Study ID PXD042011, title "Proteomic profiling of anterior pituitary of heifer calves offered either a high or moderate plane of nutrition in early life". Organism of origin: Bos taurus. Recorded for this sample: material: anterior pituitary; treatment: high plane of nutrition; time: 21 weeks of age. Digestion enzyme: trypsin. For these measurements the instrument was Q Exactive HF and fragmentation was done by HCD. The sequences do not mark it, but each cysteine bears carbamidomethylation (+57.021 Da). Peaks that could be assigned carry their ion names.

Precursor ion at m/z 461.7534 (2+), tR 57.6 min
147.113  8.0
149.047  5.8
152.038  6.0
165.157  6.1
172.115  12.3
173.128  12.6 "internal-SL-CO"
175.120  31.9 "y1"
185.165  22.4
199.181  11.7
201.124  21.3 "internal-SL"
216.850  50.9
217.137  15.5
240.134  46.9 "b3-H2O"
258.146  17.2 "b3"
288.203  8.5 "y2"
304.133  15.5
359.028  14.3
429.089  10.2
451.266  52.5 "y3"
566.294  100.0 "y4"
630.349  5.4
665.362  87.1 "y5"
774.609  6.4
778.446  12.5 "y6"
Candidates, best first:
#1 GSLVDYLR - high
Molecular formula: C41H67N11O13 | Monoisotopic mass: 921.4920 Da | Explained intensity: 67% | Bonds covered: 6 of 7 | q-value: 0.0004 | Precursor neutral mass: 921.492 Da